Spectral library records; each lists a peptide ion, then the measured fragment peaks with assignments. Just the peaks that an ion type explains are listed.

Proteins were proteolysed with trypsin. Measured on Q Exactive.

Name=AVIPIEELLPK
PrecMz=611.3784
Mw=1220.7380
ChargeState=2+
| m/z | intensité | attribution |
| :--- | :--- | :--- |
| 101.108 | 2 | imm K |
| 102.056 | 2 | imm E |
| 129.103 | 19 | y1-H2O |
| 130.086 | 6 | y1-NH3 |
| 143.118 | 100 | a2 |
| 147.113 | 16 | y1 |
| 171.113 | 100 | b2 |
| 183.150 | 90 | IP-CO internal |
| 211.145 | 43 | IP internal |
| 215.139 | 4 | IE-CO internal |
| 226.156 | 16 | y2-H2O |
| 227.139 | 2 | y2-NH3 |
| 227.177 | 1 | LL internal |
| 241.083 | 2 | EE-H2O internal |
| 243.135 | 12 | IE internal |
| 244.166 | 90 | y2 |
| 259.092 | 16 | EE internal |
| 284.197 | 4 | b3 |
| 324.226 | 1 | IPI internal |
| 340.188 | 42 | PIE internal |
| 354.167 | 12 | IEE-H2O internal |
| 356.219 | 2 | ELL internal |
| 357.251 | 16 | y3 |
| 372.177 | 41 | IEE internal |
| 453.270 | 6 | IPIE internal |
| 469.231 | 86 | PIEE internal |
| 470.338 | 5 | y4 |
| 485.259 | 16 | IEEL internal |
| 582.315 | 84 | PIEEL internal |
| 599.377 | 7 | y5 |
| 695.397 | 35 | PIEELL internal |
| 710.404 | 2 | y6-H2O |
| 728.419 | 38 | y6 |
| 841.508 | 24 | y7 |
| 938.555 | 78 | y8 |
Conf.: 99%

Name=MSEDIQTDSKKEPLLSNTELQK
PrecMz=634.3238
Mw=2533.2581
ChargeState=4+
| m/z | intensité | attribution |
| :--- | :--- | :--- |
| 101.071 | 16 | imm Q |
| 102.056 | 14 | imm E |
| 104.054 | 100 | imm M |
| 129.103 | 66 | y1-H2O |
| 130.086 | 13 | y1-NH3 |
| 147.113 | 26 | y1 |
| 191.085 | 27 | a2 |
| 201.071 | 4 | b2-H2O |
| 219.080 | 14 | b2 |
| 257.161 | 11 | y2-H2O |
| 258.145 | 18 | y2-NH3 |
| 275.172 | 9 | y2 |
| 314.098 | 6 | SED-H2O internal |
| 332.110 | 61 | SED internal |
| 345.140 | 4 | QTD internal |
| 388.255 | 13 | y3 |
| 432.170 | 5 | QTDS internal |
| 445.193 | 6 | SEDI internal |
| 463.151 | 5 | b4 |
| 618.346 | 9 | y5 |
| 732.385 | 4 | y6 |
| 801.411 | 3 | y7-H2O |
| 819.422 | 35 | y7 |
| 932.503 | 17 | y8 |
| 1045.577 | 4 | y9 |
| 1142.635 | 12 | y10 |
Conf.: 99%

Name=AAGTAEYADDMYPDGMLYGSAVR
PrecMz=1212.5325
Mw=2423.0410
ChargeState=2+
| m/z | intensité | attribution |
| :--- | :--- | :--- |
| 115.087 | 5 | a2 |
| 136.076 | 10 | imm Y |
| 143.082 | 8 | b2 |
| 158.093 | 3 | y1-NH3 |
| 159.077 | 3 | GT internal |
| 173.092 | 5 | TA internal |
| 175.120 | 12 | y1 |
| 200.104 | 4 | b3 |
| 201.088 | 8 | AE internal |
| 212.103 | 13 | AGT-H2O internal |
| 230.114 | 4 | AGT internal |
| 235.108 | 2 | YA internal |
| 270.108 | 2 | PDG internal |
| 283.141 | 11 | b4-H2O |
| 293.114 | 2 | EY internal |
| 301.150 | 8 | b4 |
| 302.099 | 2 | ADD internal |
| 345.223 | 3 | y3 |
| 346.139 | 2 | AEY-H2O internal |
| 350.136 | 2 | YAD internal |
| 354.178 | 9 | b5-H2O |
| 359.156 | 2 | GTAE internal |
| 364.151 | 6 | AEY internal |
| 372.189 | 2 | b5 |
| 432.259 | 2 | y4 |
| 483.219 | 8 | b6-H2O |
| 489.280 | 10 | y5 |
| 501.228 | 2 | b6 |
| 646.283 | 5 | b7-H2O |
| 652.347 | 8 | y6 |
| 717.321 | 2 | b8-H2O |
| 765.421 | 7 | y7 |
| 953.489 | 71 | y9 |
| 1068.514 | 4 | y10 |
| 1165.571 | 100 | y11 |
| 1328.644 | 22 | y12 |
| 1459.680 | 10 | y13 |
| 1574.680 | 16 | y14 |
| 1689.721 | 5 | y15 |
| 1690.711 | 8 | y15 13C |
| 1760.742 | 2 | y16 |
| 1923.828 | 6 | y17 |
Conf.: 99%